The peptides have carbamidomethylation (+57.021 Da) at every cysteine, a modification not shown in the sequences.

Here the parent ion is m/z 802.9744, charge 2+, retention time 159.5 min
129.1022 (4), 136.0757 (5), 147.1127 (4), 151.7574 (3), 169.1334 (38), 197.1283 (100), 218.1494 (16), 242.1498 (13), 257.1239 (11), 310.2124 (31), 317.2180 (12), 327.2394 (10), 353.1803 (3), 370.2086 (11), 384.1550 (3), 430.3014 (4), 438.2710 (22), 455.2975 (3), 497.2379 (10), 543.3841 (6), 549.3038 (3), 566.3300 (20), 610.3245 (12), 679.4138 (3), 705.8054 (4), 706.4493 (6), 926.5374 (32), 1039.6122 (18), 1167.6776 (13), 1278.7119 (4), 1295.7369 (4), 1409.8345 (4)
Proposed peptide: [Delta:H(2)C(2)]-VALQQVGYYLLIAK, possible
Ions assigned: y1+ 147.11; y2+ 218.15; y9+ 1039.61; y10+ 1167.68; y11+ 1295.74; b2+ 197.13; b3+ 310.21; b4+ 438.27; b5+ 566.33; y1-H2O+ 129.10; y11-NH3+ 1278.71; b5-NH3+ 549.30; a2+ 169.13; internal-LQ 242.15; internal-QQ 257.12; internal-LQQ 370.21; internal-GYY 384.16; internal-GYYL 497.24; immonium Y 136.08

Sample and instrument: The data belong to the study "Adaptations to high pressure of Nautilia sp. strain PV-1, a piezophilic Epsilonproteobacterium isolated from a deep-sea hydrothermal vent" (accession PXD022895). Sample origin: Nautilia sp. PV-1. The study examines how hydrostatic pressure affects protein expression in a piezophilic, thermophilic, chemolithoautotrophic deep-sea vent bacterium. Cells were grown in a high-pressure continuous culture at high pressure (20 MPa) and low pressure, and in low-pressure batch culture, and compared by label-free spectral-counting proteomics with two biological and two technical replicates. Recorded for this sample: strain: PV-1; material: cells; genome: NZ_CP026530. Digested with trypsin. Acquisition was done on Q Exactive HF.